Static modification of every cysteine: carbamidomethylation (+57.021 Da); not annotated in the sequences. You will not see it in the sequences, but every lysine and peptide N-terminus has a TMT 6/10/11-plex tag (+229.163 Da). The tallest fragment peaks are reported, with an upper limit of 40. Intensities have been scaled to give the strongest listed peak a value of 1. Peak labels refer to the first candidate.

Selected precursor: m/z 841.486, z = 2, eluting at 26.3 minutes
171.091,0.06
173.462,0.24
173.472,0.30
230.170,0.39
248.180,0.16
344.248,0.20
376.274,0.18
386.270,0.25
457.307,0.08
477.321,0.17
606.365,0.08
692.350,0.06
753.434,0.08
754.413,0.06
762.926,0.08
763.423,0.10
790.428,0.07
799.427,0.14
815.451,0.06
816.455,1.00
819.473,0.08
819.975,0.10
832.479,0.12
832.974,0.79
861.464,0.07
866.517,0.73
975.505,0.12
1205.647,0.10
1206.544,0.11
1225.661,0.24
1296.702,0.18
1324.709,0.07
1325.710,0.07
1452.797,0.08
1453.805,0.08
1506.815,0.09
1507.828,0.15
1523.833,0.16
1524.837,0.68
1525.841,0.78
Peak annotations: tag ion (230.170); y1 (376.274); b1 (386.270); b2 (457.307); y2 (477.321); y3 (606.365); y4 (753.434); b5-NH3 (799.427); b5 (816.455); parent-H2O^2 (832.479); parent-NH3^2 (832.974); y5 (866.517); b8 (1205.647); y8 (1225.661); y9 (1296.702)
Best candidate: RAPFDLFETK - 0.99
Molecular formula: C73[13C]8H126N16[15N]2O20
Calculated mass: 1680.9605 Da
Share of listed intensity explained: 53%
Bond coverage: 7 of 9
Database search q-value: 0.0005
Source protein: Heat shock protein hsp90-like protein (CTHT_0068330, G0SH15)
Species: Chaetomium thermophilum
Measured neutral mass: 1680.957 Da
Residues the ladder does not order: P3-D5

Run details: The sample was prepared from Thermochaetoides thermophila. Recorded for this sample: strain: CGMCC 3.17990; material: mycelium; medium: CCM medium; time: 3 days growth; temperature: 30, 50 and 55 °C mixed in one TMT set; fraction: 16. Protein digestion was performed with trypsin. Acquired on Q Exactive Plus with HCD.